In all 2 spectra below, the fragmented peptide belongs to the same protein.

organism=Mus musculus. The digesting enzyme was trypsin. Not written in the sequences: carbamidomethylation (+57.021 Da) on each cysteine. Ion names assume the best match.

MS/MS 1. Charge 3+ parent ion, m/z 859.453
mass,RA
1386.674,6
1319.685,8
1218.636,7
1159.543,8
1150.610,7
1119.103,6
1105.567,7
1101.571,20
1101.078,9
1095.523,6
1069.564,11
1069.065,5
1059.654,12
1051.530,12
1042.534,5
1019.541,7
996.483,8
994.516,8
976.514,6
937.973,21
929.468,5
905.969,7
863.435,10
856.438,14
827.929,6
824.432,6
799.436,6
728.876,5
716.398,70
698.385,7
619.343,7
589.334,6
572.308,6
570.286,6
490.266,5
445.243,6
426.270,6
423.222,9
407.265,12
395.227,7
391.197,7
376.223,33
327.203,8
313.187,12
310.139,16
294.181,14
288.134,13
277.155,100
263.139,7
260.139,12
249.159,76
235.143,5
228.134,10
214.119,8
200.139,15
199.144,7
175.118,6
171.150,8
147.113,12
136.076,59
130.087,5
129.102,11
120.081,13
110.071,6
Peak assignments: y1 147.113, y2 294.181, y3 407.265, y5 619.343, y6 716.398, y7 863.435, y8 976.514, y9 1105.567, y10 1218.636, y11 1319.685, y12++ 728.876, y14++ 827.929, y15++ 856.438, y16++ 937.973, y17++ 994.516, y18++ 1051.530, y19++ 1101.078, y20++ 1150.610, b2 277.155, b3 376.223, b5 589.334, b9 1019.541, y1-H2O 129.102, y1-NH3 130.087, y6-H2O 698.385, y7-CH4SO 799.436, y7-H2O++ 423.222, y16-CH4SO++ 905.969, y16-NH3++ 929.468, y18-H2O++ 1042.534, y19-CH4SO++ 1069.065, b5-NH3 572.308, a2 249.159, internal VV-CO 171.150, internal VV 199.144, internal NL-CO 200.139, internal VN 214.119, internal NL 228.134, internal YV-CO 235.143, internal YV 263.139, internal PPD 310.139, internal VVN 313.187, internal VNL 327.203, internal NLY 391.197, internal VVNL 426.270, internal VNLY 490.266, H immonium 110.071, F immonium 120.081, Y immonium 136.076, y19-CH4SO++ isotope 1069.564, y19++ isotope 1101.571
Best match: LYVVNLYGPTHTLELM(+15.99)PPDIFK - high, 99%

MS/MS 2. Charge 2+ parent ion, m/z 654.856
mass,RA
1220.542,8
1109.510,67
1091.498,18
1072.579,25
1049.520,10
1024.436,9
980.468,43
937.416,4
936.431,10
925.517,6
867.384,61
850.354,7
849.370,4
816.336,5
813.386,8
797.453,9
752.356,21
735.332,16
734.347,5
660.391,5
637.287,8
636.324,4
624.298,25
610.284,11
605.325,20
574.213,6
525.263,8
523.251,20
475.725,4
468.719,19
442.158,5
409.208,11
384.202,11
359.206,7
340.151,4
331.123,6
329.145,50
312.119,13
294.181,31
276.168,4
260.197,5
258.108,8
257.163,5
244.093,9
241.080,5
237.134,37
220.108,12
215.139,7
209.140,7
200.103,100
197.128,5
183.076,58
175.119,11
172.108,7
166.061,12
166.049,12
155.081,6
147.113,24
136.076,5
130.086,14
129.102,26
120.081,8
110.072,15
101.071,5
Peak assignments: y1 147.113, y2 260.197, y6 660.391, y7 797.453, y8 925.517, y9 1072.579, y10++ 605.325, b2 237.134, b3 384.202, b8 936.431, b8++ 468.719, b9 1049.520, b9++ 525.263, y1-H2O 129.102, y1-NH3 130.086, a2 209.140, Q immonium 101.071, H immonium 110.072, F immonium 120.081
Best match: VHFQHSAELIK - high, 99%
Likely interfering peptide: AQEIDQTNDFK (2+), giving b2 200.103, y2 294.181, b3 329.145, y3 409.208, y4 523.251, y5 624.298, y6 752.356, y7 867.384, y8 980.468, y9 1109.510

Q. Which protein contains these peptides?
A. Inactive dipeptidyl peptidase 10 (Dpp10, Q6NXK7).

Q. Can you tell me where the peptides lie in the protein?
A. LYVVNLYGPTHTLELMPPDIFK (295-316), VHFQHSAELIK (731-741).

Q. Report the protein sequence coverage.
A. Sequence coverage is 4% (33 of 797 residues).